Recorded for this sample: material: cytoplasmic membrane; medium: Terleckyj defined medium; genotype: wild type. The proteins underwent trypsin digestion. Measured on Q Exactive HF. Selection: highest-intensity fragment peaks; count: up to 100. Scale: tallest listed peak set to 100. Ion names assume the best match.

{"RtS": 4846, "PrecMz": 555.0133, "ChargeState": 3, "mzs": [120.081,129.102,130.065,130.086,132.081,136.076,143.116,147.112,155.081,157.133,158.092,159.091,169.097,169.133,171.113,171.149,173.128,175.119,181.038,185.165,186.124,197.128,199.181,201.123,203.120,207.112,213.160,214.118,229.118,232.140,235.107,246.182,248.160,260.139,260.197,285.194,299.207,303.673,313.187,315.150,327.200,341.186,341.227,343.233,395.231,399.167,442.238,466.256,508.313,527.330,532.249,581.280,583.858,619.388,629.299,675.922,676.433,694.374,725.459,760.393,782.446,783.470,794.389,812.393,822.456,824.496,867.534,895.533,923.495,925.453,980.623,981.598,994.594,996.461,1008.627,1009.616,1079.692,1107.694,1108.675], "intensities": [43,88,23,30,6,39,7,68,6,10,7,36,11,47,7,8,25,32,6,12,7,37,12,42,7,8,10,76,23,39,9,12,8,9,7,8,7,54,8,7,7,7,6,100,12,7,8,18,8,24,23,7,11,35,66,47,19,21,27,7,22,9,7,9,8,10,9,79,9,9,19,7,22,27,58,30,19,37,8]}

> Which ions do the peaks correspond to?
y1 +K	147.112
y2 +V	246.182
y3 +P	343.233
y9++	527.330
y10++ +I	583.858
y11++ +A	619.388
y12++ +L	675.922
y13++ +V	725.459
b3 +GGV	214.118
b4 +V	313.187
y1-H2O	129.102
y1-NH3	130.086
a3	186.124
a4	285.194
internal-AIR	341.227

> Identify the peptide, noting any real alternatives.
GGVVLAIRQELAIPVK - 99%

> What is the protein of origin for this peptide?
Signal recognition particle receptor FtsY (ftsY, Q8CWX8), residues 455 to 470.

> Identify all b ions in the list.
b3 and b4.

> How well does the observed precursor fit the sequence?
Theoretical m/z = 555.0137, thus error = -0.7 ppm.

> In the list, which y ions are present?
y1, y2, y3, y9, y10, y11, y12 and y13.